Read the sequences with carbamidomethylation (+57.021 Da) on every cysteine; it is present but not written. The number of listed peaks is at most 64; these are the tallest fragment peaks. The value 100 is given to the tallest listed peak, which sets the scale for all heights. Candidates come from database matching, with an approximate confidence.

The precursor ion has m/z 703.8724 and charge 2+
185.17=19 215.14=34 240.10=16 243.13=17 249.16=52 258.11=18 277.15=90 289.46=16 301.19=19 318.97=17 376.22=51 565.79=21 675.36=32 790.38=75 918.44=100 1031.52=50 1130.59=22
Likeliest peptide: LYVIQDGKWER - very strong
Elemental formula: C65H99N17O18
Calculated monoisotopic mass: 1405.7354 Da
Precursor error: -3.7 ppm
Explained intensity: 76%
Bonds covered: 5 of 10
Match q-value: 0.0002
Species: Aquifex aeolicus
Precursor neutral mass: 1405.730 Da
Residues the ladder does not order: L1-Y2, G7-R11
What each peak is: 675.36 = y5, 790.38 = y6, 918.44 = y7, 1031.52 = y8, 1130.59 = y9, 565.79 = y9++, 277.15 = b2, 376.22 = b3, 249.16 = a2

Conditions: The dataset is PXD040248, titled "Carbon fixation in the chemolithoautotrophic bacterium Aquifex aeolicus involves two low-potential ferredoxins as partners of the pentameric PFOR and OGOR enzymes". The sample comes from Aquifex aeolicus. Recorded for this sample: strain: VF5; material: cells; medium: SME mineral medium with H2/CO2 and thiosulfate; time: late exponential phase; extract: soluble fraction. The peptides come from proteins digested with trypsin. For these measurements the instrument was Q Exactive and fragmentation was done by HCD.